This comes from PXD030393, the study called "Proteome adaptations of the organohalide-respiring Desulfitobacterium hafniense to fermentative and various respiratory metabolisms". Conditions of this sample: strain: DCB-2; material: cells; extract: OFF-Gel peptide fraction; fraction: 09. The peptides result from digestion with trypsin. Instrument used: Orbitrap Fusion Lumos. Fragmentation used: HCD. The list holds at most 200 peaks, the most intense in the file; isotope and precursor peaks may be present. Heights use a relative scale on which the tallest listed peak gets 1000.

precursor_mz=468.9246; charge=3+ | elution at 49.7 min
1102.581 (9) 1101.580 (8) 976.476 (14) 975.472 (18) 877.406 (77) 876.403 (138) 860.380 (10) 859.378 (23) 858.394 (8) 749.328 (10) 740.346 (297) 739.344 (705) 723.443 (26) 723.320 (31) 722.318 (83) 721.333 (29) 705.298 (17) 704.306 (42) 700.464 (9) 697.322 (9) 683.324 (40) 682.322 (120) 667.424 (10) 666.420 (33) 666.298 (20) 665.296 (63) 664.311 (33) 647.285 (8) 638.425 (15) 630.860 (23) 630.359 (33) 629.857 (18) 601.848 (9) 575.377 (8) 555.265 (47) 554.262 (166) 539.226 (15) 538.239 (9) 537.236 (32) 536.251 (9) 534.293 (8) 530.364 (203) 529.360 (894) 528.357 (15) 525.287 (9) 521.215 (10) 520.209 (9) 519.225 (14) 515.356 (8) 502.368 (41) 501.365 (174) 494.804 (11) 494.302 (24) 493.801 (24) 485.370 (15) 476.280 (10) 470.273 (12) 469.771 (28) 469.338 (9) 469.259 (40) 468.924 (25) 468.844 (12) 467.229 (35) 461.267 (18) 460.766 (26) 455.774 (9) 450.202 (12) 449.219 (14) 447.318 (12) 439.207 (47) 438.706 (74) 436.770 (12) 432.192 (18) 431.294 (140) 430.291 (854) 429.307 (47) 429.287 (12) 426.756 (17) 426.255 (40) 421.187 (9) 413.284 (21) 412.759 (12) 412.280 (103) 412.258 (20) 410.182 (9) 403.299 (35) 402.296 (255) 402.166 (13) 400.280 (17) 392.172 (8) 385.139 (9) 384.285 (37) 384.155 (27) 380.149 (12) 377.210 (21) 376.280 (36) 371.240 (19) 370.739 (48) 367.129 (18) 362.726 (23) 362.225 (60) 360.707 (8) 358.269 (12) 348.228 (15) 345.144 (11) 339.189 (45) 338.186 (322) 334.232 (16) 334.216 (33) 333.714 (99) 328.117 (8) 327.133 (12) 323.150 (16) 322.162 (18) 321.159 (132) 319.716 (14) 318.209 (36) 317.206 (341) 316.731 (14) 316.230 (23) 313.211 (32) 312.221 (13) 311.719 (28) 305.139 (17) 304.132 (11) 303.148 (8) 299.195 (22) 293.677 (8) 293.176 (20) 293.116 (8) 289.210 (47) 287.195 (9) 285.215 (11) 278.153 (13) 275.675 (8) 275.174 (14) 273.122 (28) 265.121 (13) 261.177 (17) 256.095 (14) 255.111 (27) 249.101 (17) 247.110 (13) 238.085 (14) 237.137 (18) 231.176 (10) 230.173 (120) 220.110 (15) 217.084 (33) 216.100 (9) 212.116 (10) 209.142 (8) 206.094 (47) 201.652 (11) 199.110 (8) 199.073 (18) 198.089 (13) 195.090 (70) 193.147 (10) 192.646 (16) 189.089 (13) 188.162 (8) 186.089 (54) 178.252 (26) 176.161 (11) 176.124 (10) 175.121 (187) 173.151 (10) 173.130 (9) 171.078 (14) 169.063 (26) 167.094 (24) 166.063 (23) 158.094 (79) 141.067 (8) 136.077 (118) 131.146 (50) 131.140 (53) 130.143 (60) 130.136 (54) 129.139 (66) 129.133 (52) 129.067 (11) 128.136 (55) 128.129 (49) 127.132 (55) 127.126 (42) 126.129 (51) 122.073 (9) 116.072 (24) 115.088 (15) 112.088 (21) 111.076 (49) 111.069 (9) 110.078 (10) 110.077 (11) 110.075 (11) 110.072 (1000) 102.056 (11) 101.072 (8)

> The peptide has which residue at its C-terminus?
Arginine, R.

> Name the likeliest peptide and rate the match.
[TMT6plex]-SIVHGQSEYR, high

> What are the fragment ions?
[(101.072, "immonium Q"), (102.056, "immonium E"), (110.072, "immonium H"), (112.088, "immonium R-NH3"), (126.129, "tag reporter"), (127.126, "tag reporter"), (127.132, "tag reporter"), (128.129, "tag reporter"), (128.136, "tag reporter"), (129.133, "tag reporter"), (129.139, "tag reporter"), (130.136, "tag reporter"), (130.143, "tag reporter"), (131.140, "tag reporter"), (131.146, "tag reporter"), (136.077, "immonium Y"), (158.094, "y1-NH3"), (167.094, "int HG-CO"), (175.121, "y1"), (176.124, "y1 isotope"), (186.089, "int GQ"), (189.089, "int SE-CO"), (195.090, "int HG"), (198.089, "int QS-H2O"), (199.073, "int SE-H2O"), (209.142, "int VH-CO"), (216.100, "int QS"), (217.084, "int SE"), (230.173, "tag ion"), (231.176, "tag ion isotope"), (237.137, "int VH"), (255.111, "int GQS-H2O"), (265.121, "int EY-CO"), (273.122, "int GQS"), (289.210, "a1"), (293.116, "int EY"), (317.206, "b1"), (318.209, "b1 isotope"), (321.159, "y2-NH3"), (322.162, "y2-NH3 isotope"), (323.150, "int HGQ"), (327.133, "int QSE-H2O"), (333.714, "b4++"), (334.216, "b4++ isotope"), (338.186, "y2"), (339.189, "y2 isotope"), (345.144, "int QSE"), (362.225, "b5++"), (362.726, "b5++ isotope"), (380.149, "int SEY"), (402.166, "int GQSE"), (402.296, "a2"), (403.299, "a2 isotope"), (410.182, "int HGQS"), (412.280, "b2-H2O"), (413.284, "b2-H2O isotope"), (426.255, "b6++"), (426.756, "b6++ isotope"), (430.291, "b2"), (431.294, "b2 isotope"), (438.706, "y7++"), (439.207, "y7++ isotope"), (449.219, "y3-H2O"), (450.202, "y3-NH3"), (460.766, "b7-H2O++"), (461.267, "b7-H2O++ isotope"), (467.229, "y3"), (468.924, "p+++"), (469.259, "p+++ isotope"), (501.365, "a3"), (502.368, "a3 isotope"), (525.287, "b8-H2O++"), (529.360, "b3"), (530.364, "b3 isotope"), (534.293, "b8++"), (536.251, "y4-H2O"), (537.236, "y4-NH3"), (538.239, "y4-NH3 isotope"), (554.262, "y4"), (555.265, "y4 isotope"), (638.425, "a4"), (664.311, "y5-H2O"), (665.296, "y5-NH3"), (666.298, "y5-NH3 isotope"), (666.420, "b4"), (667.424, "b4 isotope"), (682.322, "y5"), (683.324, "y5 isotope"), (721.333, "y6-H2O"), (722.318, "y6-NH3"), (723.320, "y6-NH3 isotope"), (723.443, "b5"), (739.344, "y6"), (740.346, "y6 isotope"), (858.394, "y7-H2O"), (859.378, "y7-NH3"), (860.380, "y7-NH3 isotope"), (876.403, "y7"), (877.406, "y7 isotope"), (975.472, "y8"), (976.476, "y8 isotope")]

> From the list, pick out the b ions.
b1, b2, b3, b4, b5, b6 and b8.

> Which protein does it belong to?
Uncharacterized protein (Dhaf_4679, B8FXS5), residues 11 to 20.